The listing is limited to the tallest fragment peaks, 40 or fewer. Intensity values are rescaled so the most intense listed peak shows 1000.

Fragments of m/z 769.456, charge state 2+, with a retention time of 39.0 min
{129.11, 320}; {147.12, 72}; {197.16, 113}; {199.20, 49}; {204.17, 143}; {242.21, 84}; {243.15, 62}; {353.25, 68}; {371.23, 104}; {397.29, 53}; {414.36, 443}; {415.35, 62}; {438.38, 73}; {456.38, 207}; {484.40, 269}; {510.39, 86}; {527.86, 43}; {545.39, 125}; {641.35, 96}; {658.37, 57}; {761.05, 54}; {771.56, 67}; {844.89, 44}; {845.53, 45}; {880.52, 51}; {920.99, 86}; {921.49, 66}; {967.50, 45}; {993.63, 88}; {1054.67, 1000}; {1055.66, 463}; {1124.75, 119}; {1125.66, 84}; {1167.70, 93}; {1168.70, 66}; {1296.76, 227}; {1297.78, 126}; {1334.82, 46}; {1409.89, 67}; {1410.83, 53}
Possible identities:
  KIEIPADIIMPIGK, near certain, 99%
Molecular formula: C71H124N16O19S
Calculated mass: 1536.8949 Da
Intensity explained: 87%
Bond coverage: 10 of 13
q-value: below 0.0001
Source protein: Small ribosomal subunit protein eS4 (rps4e, A9A5I3)
Residues: 217-230
Fragment matches: [(1054.67, "y10"), (1055.66, "y10 isotope"), (414.36, "y4"), (129.11, "y1-18"), (484.40, "b4"), (1296.76, "y12"), (456.38, "a4"), (204.17, "y2"), (1297.78, "y12 isotope"), (545.39, "y5"), (1124.75, "b10"), (371.23, "b3"), (641.35, "y6-17"), (1167.70, "y11"), (993.63, "b9"), (1125.66, "b10 isotope"), (242.21, "b2"), (147.12, "y1"), (353.25, "b3-18"), (771.56, "y7"), (1409.89, "y13"), (1168.70, "y11 isotope"), (415.35, "y4 isotope"), (658.37, "y6"), (397.29, "y4-17"), (1410.83, "y13 isotope"), (880.52, "b8"), (1334.82, "b12"), (527.86, "y10^2")]

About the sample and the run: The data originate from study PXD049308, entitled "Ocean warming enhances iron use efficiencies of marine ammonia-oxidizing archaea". The specimen is from Nitrosopumilus maritimus SCM1. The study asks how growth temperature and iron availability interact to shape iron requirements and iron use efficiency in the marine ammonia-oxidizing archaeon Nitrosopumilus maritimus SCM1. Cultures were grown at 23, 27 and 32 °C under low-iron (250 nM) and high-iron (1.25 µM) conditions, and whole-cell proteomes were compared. Experimental condition: strain: SCM1; material: whole cells; medium: trace metal clean medium with 1 mM ammonia. The protease used was trypsin. The instrument in this experiment was Orbitrap Fusion. Fragment m/z values are accurate only to about 0.5.